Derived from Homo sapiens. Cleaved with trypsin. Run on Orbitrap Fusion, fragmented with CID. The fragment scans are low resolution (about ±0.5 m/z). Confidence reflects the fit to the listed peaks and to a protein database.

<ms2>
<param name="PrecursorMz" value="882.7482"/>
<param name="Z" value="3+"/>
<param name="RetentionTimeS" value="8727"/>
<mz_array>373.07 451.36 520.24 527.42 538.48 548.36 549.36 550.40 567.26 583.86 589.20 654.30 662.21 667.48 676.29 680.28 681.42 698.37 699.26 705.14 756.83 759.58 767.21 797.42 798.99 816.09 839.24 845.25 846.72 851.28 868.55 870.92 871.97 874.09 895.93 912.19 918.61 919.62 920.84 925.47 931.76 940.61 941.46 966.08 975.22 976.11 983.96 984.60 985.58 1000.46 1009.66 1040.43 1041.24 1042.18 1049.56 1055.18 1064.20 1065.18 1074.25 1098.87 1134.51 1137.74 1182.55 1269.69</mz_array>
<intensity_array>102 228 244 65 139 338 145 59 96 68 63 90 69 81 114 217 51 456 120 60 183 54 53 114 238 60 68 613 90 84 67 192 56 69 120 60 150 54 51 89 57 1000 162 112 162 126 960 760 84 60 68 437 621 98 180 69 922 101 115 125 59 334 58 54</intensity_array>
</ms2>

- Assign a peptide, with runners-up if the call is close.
  (+42.01)-ASGDFC(+57.02)SPGEGMEILQQVC(+57.02)SK(+304.21) (0.99)

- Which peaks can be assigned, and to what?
  451.36 y1
538.48 y2
698.37 y3
527.42 y6++
583.86 y7++
705.14 y9++
798.99 y11++
940.61 y14++
983.96 y15++
1064.20 y16++
1137.74 y17++
373.07 b4
520.24 b5
680.28 b6
767.21 b7
1098.87 b20++
662.21 b6-H2O
966.08 b18-H2O++
797.42 y4 or b15++
925.47 y5 or b17++
975.22 b18++ or y15-H2O++
699.26 y3 isotope

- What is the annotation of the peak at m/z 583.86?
  The peak at m/z 583.86 is assigned to y7++, which represents the last 7 residues (LQQVCSK), charge 2+.